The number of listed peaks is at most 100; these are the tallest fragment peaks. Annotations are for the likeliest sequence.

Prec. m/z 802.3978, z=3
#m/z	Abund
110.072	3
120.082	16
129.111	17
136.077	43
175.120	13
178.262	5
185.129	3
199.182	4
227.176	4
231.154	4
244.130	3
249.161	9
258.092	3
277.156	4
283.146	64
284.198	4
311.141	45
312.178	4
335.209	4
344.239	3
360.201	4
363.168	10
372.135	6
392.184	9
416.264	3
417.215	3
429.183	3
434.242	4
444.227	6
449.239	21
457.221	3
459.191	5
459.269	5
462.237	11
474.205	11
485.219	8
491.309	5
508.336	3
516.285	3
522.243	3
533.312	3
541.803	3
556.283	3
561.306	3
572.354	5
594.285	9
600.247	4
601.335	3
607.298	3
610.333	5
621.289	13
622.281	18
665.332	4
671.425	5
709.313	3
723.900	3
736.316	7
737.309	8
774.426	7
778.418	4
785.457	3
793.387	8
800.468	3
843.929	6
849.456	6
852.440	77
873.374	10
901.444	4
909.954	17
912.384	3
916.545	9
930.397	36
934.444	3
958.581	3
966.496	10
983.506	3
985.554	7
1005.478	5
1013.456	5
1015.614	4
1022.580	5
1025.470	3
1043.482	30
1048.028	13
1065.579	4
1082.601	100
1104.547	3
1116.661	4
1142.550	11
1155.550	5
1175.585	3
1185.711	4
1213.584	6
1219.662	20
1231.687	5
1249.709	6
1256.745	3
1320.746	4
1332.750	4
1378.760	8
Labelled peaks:
m/z 110.072: immonium H
m/z 120.082: immonium F
m/z 136.077: immonium Y
m/z 175.120: y1+
m/z 249.161: internal-YL-CO
m/z 258.092: internal-PC(cam)
m/z 277.156: internal-YL
m/z 283.146: a2+
m/z 284.198: internal-IVA
m/z 311.141: b2+
m/z 360.201: y3+
m/z 372.135: internal-PC(cam)N
m/z 392.184: internal-YLD
m/z 459.269: y4+
m/z 474.205: b3+
m/z 485.219: internal-PC(cam)NL
m/z 541.803: y10++
m/z 572.354: y5+
m/z 601.335: y11-H2O++
m/z 610.333: y11++
m/z 622.281: internal-PC(cam)NLH
m/z 671.425: y6+
m/z 723.900: y13++
m/z 800.468: y7+
m/z 843.929: y15-NH3++
m/z 852.440: y15++
m/z 901.444: y16-NH3++
m/z 909.954: y16++
m/z 966.496: y17++
m/z 985.554: y9+
m/z 1048.028: y18++
m/z 1065.579: y10-NH3+
m/z 1082.601: y10+
m/z 1219.662: y11+
m/z 1332.750: y12+
Proposed peptides:
1. YFYLDPC(cam)NLHPGQEVIVANR, secure
Molecular formula: C109H161N29O31S | Precursor error: +3.4 ppm | Bond coverage: 15 of 19 | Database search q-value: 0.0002 | Measured neutral mass: 2404.172 Da | Stretches of unproven order: Y1-F2, P6-C7, G12-Q13, A18-N19

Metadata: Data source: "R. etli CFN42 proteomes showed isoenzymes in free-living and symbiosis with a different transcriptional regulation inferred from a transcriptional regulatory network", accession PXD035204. Species sampled: Rhizobium etli CFN 42. Sample conditions: strain: CFN42; material: bacteroids from root nodules; setting: symbiosis with Phaseolus vulgaris; time: 18 days post-inoculation. Digestion was done with trypsin. Note that the data were acquired on LTQ with HCD fragmentation.